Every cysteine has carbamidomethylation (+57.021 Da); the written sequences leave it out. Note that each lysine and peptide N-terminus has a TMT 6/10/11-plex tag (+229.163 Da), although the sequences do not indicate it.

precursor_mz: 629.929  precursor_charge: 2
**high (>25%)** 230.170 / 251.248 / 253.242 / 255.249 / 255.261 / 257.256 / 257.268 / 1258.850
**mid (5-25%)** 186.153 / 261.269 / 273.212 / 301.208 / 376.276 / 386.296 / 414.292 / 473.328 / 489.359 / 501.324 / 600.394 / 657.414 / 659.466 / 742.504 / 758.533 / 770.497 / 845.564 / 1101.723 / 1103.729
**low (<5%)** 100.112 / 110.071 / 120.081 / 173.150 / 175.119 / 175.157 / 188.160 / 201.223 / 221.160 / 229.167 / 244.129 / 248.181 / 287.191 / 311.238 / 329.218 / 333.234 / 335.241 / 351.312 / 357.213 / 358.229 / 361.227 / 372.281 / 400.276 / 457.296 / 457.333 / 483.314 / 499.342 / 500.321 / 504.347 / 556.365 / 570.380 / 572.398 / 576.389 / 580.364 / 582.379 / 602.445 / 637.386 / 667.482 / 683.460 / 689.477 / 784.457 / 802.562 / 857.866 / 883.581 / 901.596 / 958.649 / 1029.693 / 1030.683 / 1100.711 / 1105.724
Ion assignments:
230.170  cleaved tag
244.129  internal SVG
273.212  a1
301.208  b1
357.213  internal LSVG
376.276  y1
386.296  a2
414.292  b2
473.328  a3
483.314  b3-H2O
489.359  y2
501.324  b3
572.398  a4
582.379  b4-H2O
600.394  b4
602.445  y3
657.414  b5
659.466  y4
742.504  a6
758.533  y5
770.497  b6
845.564  y6
883.581  b7
958.649  y7
1258.850  prec
Sequence: ALSVGLIK
Probability correct: 0.99
Not ruled out: none found
Formula: C53[13C]8H109N11[15N]2O14
Bond coverage: 7 of 7
Measured neutral mass: 1257.843 Da
Order not shown by the fragments: none

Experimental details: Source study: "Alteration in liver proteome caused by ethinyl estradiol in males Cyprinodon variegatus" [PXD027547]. Organism(s): Cyprinodon variegatus. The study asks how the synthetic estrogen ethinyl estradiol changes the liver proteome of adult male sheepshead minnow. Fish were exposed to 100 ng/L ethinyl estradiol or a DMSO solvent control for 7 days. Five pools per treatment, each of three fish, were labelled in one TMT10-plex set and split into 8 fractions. Conditions of this sample: run type: fraction series; material: liver; sex: male; TMT mix: 5 ethinyl estradiol 100 ng/L pools and 5 solvent control (DMSO) pools; time: 7 days exposure. Enzyme: trypsin. Mass spectrometer used: LTQ Orbitrap Elite.